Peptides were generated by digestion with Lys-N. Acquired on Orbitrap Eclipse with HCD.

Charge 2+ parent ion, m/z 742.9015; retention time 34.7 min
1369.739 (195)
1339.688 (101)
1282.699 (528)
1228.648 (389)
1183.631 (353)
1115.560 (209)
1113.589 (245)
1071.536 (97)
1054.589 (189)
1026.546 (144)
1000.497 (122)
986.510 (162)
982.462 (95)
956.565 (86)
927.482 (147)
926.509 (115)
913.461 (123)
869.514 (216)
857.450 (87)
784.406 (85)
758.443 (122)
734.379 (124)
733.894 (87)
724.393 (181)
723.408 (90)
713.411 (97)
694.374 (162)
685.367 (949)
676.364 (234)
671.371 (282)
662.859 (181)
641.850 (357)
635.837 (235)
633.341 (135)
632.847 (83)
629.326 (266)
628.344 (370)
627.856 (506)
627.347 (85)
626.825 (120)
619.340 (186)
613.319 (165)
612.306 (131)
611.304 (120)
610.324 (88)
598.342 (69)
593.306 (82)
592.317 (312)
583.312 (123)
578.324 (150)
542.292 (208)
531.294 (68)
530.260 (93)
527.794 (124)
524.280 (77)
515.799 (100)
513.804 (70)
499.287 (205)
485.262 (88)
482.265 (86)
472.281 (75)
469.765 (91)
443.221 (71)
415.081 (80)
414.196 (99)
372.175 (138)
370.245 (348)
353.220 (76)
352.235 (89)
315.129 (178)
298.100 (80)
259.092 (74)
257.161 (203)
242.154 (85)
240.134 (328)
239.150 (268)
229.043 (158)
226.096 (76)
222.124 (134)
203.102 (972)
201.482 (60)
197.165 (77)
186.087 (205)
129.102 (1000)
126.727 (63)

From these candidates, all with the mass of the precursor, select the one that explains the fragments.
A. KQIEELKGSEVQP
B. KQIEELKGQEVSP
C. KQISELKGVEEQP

KQIEELKGQEVSP, choice B.

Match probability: 0.99
Assignments: y2 at 203.102; y9 at 986.510; y10 at 1115.560; y11 at 1228.648; b2 at 257.161; b3 at 370.245; b4 at 499.287; b7 at 869.514; b9 at 1054.589; b9 2+ at 527.794; b10 at 1183.631; b10 2+ at 592.317; b11 at 1282.699; b11 2+ at 641.850; b12 at 1369.739; b12 2+ at 685.367; y12-NH3 at 1339.688; b2-H2O at 239.150; b2-NH3 at 240.134; b3-H2O at 352.235; b3-NH3 at 353.220; b4-NH3 at 482.265; b5-H2O at 610.324; b5-NH3 at 611.304; b6-H2O at 723.408; b6-NH3 at 724.393; b10-H2O 2+ at 583.312; b11-H2O 2+ at 632.847; b11-NH3 2+ at 633.341; b12-H2O 2+ at 676.364; prec-H2O 2+ at 733.894; prec-NH3 2+ at 734.379; GQ internal at 186.087; EE internal at 259.092; GQE internal at 315.129; IEE internal at 372.175; GQEV internal at 414.196; KGQE internal at 443.221; IEEL internal at 485.262